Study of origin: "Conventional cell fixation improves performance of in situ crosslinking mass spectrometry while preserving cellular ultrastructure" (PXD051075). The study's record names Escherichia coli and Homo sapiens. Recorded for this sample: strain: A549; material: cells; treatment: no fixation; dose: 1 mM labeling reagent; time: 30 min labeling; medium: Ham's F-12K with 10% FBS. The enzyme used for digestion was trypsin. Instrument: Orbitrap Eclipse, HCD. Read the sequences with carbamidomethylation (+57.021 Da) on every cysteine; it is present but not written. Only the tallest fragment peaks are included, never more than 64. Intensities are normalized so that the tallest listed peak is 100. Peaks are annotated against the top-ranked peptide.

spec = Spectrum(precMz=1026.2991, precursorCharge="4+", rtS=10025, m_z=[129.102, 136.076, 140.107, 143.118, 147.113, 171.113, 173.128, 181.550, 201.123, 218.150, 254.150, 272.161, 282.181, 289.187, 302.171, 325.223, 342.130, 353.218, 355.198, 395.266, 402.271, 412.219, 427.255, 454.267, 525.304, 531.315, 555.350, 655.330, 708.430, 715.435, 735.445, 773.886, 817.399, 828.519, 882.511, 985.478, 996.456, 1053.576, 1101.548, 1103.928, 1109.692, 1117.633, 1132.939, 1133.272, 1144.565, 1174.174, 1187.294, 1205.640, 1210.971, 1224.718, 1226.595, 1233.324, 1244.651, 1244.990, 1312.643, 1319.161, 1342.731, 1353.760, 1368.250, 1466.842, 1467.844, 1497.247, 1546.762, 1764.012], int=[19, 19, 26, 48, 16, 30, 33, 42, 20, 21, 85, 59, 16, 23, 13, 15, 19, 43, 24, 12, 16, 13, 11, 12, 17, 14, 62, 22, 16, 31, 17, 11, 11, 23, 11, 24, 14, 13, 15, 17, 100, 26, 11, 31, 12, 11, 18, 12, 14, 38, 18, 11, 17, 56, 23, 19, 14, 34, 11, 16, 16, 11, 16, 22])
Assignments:
  147.113 y1
  218.150 y2
  289.187 y3
  402.271 y4
  531.315 y5
  715.435 y6
  828.519 y7
  1109.692 y9
  555.350 y9 2+
  1224.718 y10
  1353.760 y11
  1466.842 y12
  1764.012 y15
  882.511 y15 2+
  1103.928 y29 3+
  1132.939 y30 3+
  1187.294 y31 3+
  1210.971 y32 3+
  171.113 b2
  272.161 b3
  1244.651 b13
  1497.247 b28 2+
  129.102 y1-H2O
  201.123 y2-NH3
  254.150 b3-H2O
  353.218 b4-H2O
  454.267 b5-H2O
  525.304 b6-H2O
  143.118 a2
  282.181 int. PK[+56.0262]
  302.171 int. TVT
  342.130 int. PED
  355.198 int. KPE
  395.266 int. PK[+56.0262]I
  427.255 int. IK[+56.0262]E
  655.330 int. PSLLED
  708.430 int. PK[+56.0262]IK[+56.0262]E
  136.076 imm Y
  1133.272 y30 3+ M+1
  1467.844 y12 M+1
Peptide call: GITVTAYSPLGSPDRPWAKPEDPSLLEDPK[+56.0262]IK[+56.0262]EIAAK (0.90)
Chemical formula: C187H297N45O58
Error: -0.0 ppm
Intensity explained: 69%
Bond coverage: 19 of 36
Precursor neutral mass: 4101.167 Da
Residues whose order the peaks leave open: G1-I2, V4-T5, P9-P13, D14-D22, P23-L25, P29-K30